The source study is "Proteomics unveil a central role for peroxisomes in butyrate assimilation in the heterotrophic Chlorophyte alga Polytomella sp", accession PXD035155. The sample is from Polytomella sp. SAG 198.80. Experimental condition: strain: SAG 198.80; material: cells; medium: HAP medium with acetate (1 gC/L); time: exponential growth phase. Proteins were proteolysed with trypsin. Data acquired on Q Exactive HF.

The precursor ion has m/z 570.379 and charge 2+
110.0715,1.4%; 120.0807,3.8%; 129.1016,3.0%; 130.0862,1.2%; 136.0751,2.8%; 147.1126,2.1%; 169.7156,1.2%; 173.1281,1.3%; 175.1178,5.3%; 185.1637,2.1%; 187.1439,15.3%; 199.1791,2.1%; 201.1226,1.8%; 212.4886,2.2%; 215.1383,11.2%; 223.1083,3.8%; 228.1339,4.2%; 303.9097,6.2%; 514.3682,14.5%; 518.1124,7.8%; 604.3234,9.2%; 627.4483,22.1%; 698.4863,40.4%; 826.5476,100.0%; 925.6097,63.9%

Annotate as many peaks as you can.
175.1178 -> y1 +R, 514.3682 -> y4 +ILL, 627.4483 -> y5 +L, 698.4863 -> y6 +A, 826.5476 -> y7 +Q, 925.6097 -> y8 +V, 215.1383 -> b2 +TL, 187.1439 -> a2, 228.1339 -> internal VQ

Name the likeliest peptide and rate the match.
TLVQALILLR (prob. 99%)

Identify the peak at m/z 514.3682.
m/z 514.3682 is assigned as y4, that is, the last 4 residues (ILLR), charge 1+.

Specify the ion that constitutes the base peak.
m/z 826.5476 is labelled y7, which refers to the last 7 residues (QALILLR), charge 1+.

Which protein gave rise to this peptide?
Protein SDA1 (PPAR00522_LOCUS18756, A0A7S0VHF1, Polytomella parva), residues 93 to 102.